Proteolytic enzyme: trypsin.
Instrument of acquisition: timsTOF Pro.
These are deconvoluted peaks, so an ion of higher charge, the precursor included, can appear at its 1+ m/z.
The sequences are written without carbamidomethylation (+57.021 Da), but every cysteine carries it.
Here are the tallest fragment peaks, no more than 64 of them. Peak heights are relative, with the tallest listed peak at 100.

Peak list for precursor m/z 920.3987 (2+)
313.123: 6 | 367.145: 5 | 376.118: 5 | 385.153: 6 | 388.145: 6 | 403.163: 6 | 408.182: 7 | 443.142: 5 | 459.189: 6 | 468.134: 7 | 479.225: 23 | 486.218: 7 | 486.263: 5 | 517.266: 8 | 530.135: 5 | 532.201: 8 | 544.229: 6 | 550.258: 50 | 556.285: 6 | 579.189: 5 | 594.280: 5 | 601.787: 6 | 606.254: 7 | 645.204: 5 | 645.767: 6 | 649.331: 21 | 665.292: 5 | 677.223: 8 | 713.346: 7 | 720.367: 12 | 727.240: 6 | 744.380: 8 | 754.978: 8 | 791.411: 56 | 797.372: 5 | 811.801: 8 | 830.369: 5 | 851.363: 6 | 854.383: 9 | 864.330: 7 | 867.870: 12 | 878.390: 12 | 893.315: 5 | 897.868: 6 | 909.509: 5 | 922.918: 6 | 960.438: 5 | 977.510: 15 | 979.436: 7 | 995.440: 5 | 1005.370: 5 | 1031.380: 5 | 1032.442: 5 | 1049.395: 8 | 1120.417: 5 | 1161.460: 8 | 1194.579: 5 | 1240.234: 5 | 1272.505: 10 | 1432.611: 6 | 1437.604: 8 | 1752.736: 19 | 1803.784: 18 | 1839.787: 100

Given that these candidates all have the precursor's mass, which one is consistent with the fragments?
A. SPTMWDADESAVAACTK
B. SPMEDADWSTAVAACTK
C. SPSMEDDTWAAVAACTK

C, SPSMEDDTWAAVAACTK.

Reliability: 99%
Fragment annotation: int(MED) (376.118) | b4-H2O (385.153) | b4 (403.163) | y3 (408.182) | y4 (479.225) | b5 (532.201) | y5 (550.258) | y6 (649.331) | y7 (720.367) | y8 (791.411) | y16-H2O++ (867.870) | y9-NH3 (960.438) | b9-H2O (1031.380) | b9 (1049.395) | b10 (1120.417) | b12-H2O (1272.505) | b14 (1432.611) | y13 (1437.604) | y16 (1752.736) | prec (1839.787)